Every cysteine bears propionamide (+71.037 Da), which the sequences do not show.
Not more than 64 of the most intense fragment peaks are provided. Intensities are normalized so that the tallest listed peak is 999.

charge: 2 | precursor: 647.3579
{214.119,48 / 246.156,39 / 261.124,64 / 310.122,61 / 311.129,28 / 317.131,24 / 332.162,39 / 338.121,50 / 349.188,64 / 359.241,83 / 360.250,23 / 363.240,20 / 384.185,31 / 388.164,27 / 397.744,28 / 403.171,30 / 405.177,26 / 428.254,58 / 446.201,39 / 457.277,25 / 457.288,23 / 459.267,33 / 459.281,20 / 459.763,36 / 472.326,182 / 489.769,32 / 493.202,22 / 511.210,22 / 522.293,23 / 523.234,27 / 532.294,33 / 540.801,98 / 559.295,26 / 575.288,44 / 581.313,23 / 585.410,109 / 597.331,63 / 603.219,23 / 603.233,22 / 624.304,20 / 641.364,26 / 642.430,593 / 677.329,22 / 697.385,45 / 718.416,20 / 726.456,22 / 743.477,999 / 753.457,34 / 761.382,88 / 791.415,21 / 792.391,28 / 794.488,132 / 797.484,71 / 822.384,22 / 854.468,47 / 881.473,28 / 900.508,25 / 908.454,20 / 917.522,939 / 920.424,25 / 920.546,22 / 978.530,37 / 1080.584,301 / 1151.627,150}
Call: AAAYCTGLLLAR - 0.99
Elemental formula: C57H96N16O16S; Theoretical neutral mass: 1292.6911 Da; Backbone bonds with an ion: 9 of 11; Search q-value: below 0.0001; Taxon: Homo sapiens; Residues the ladder does not order: A11-R12
Explained peaks:
| m/z | ion |
|---|---|
| 214.12 | b3 |
| 246.16 | y2 |
| 359.24 | y3 |
| 363.24 | y7-H2O++ |
| 459.27 | y8++ |
| 472.33 | y4 |
| 540.80 | y9++ |
| 585.41 | y5 |
| 642.43 | y6 |
| 726.46 | y7-NH3 |
| 743.48 | y7 |
| 822.38 | b8 |
| 900.51 | y8-NH3 |
| 917.52 | y8 |
| 1080.58 | y9 |
| 1151.63 | y10 |

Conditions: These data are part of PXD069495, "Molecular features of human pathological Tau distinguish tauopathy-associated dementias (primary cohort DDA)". Sample from Homo sapiens. The sample: material: cerebral cortex; clinical group: chronic traumatic encephalopathy; extract: sarkosyl-insoluble fraction. The sample was digested using trypsin. Instrument = timsTOF Pro.